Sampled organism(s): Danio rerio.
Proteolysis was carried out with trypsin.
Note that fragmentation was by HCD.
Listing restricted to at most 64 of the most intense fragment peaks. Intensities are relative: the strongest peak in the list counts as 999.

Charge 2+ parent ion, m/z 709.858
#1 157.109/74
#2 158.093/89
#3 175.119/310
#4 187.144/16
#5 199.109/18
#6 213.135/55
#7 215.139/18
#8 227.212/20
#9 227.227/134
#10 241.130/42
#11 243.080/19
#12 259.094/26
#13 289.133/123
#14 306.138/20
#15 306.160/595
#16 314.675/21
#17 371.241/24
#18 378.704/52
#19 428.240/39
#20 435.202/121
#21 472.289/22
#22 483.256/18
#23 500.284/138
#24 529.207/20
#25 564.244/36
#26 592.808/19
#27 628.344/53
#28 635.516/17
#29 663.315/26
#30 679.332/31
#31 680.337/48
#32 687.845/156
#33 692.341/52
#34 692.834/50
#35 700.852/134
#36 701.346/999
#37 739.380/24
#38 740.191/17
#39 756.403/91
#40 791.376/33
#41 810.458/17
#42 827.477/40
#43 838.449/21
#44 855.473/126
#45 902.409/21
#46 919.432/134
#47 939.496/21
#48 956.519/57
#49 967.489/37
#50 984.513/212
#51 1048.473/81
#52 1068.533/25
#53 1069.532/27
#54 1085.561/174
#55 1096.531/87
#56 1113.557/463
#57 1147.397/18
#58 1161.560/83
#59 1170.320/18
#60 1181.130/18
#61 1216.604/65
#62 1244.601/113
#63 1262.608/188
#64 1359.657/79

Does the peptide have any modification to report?
No, there is none to report.

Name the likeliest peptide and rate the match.
* RTLEQQVEEMR (confidence 0.99)

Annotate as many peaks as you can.
175.119 is y1; 306.160 is y2; 435.202 is y3; 564.244 is y4; 663.315 is y5; 791.376 is y6; 919.432 is y7; 1048.473 is y8; 1161.560 is y9; 1262.608 is y10; 371.241 is b3; 500.284 is b4; 628.344 is b5; 314.675 is b5++; 756.403 is b6; 378.704 is b6++; 855.473 is b7; 428.240 is b7++; 984.513 is b8; 1113.557 is b9; 1244.601 is b10; 157.109 is y1-H2O; 158.093 is y1-NH3; 289.133 is y2-NH3; 902.409 is y7-NH3; 241.130 is b2-NH3; 483.256 is b4-NH3; 739.380 is b6-NH3; 838.449 is b7-NH3; 967.489 is b8-NH3; 1096.531 is b9-NH3; 472.289 is a4; 827.477 is a7; 956.519 is a8; 1085.561 is a9; 1216.604 is a10; 700.852 is precursor-H2O++; 701.346 is precursor-NH3++; 187.144 is internal TL-CO; 215.139 is internal TL; 259.094 is internal EE

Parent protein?
Myosin-10 isoform X1 (myh10, A0A8M3BA62), residues 1576 to 1586.

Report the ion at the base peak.
What appears at m/z 701.346 is precursor-NH3++, namely the whole peptide after loss of ammonia.

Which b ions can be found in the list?
b3, b4, b5, b6, b7, b8, b9 and b10.

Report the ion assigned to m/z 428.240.
What appears at m/z 428.240 is b7++, namely the first 7 residues (RTLEQQV), charge 2+.